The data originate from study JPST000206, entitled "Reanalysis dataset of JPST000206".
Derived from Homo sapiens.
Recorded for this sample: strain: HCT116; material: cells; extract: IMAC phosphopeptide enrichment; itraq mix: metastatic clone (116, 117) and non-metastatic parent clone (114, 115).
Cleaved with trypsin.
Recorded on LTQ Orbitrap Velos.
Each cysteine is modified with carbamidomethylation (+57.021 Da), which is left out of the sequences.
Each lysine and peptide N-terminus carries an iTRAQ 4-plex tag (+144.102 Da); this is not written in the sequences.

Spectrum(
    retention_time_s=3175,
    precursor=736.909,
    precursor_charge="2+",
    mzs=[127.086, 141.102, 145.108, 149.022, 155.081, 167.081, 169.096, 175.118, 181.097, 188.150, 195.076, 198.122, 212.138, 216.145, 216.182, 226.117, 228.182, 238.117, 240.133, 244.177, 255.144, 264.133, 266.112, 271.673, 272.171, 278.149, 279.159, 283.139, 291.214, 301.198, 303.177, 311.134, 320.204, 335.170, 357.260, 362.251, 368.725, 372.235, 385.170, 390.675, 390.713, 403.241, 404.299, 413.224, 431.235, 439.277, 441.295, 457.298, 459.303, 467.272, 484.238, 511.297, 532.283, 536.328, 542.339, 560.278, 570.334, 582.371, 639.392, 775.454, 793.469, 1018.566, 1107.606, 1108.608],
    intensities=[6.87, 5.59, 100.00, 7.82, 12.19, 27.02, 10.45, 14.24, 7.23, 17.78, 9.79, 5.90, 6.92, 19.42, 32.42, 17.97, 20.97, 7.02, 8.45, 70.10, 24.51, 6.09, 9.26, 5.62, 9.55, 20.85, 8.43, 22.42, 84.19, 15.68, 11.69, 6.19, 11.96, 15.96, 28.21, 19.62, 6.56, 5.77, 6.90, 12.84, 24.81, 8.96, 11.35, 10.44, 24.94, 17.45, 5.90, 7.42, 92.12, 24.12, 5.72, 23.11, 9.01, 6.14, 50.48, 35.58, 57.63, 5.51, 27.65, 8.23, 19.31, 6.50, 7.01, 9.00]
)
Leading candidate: VLPQGPPT(+79.97)PAK
Confidence in the match: confident
PTMs: phosphorylation on T8; Calculated monoisotopic mass: 1471.8044 Da; Share of listed intensity explained: 46%; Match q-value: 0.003; Observed mass: 1471.803 Da; Order not shown by the fragments: P3-Q4, P6-T8
Interpreted peaks: tag ion 145.108, a1 216.182, b1 244.177, internal PQG 283.139, y1 291.214, b2 357.260, y2 362.251, y6-H3PO4++ 368.725, y3-H2O 441.295, y3 459.303, y4-H3PO4 542.339, b4 582.371, b5 639.392, y7-H3PO4 793.469, y9-H3PO4 1018.566